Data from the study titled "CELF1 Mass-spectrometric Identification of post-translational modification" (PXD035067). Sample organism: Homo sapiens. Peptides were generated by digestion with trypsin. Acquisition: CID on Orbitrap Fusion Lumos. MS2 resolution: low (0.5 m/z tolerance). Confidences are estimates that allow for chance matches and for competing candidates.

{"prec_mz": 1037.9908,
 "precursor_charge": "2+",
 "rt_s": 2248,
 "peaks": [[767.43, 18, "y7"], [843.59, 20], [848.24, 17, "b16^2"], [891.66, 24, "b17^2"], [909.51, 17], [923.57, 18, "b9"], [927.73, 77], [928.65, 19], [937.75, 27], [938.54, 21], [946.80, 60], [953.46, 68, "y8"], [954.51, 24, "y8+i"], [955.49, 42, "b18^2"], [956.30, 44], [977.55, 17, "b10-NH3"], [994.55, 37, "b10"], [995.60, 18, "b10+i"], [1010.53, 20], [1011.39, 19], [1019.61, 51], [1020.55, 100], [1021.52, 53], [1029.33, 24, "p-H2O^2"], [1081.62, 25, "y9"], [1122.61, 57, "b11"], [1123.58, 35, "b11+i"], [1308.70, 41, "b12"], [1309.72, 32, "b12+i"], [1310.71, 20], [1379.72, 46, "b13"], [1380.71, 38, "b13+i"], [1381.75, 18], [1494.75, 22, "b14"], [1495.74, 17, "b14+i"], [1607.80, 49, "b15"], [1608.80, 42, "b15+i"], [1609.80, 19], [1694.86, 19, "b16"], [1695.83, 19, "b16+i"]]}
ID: AVTLHDQGTAQWADLSSQF
Match probability: 99%
Other candidates: -
Precursor mass error: -4.1 ppm
Explained intensity: 56%
Bond coverage: 10 of 18
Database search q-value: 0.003
Protein: Ubiquitin-like modifier-activating enzyme 1 (UBA1, P22314)
Residues: 98-116
Taxon: Homo sapiens
Neutral mass: 2073.967 Da
Cleavage: one end was not made by the enzyme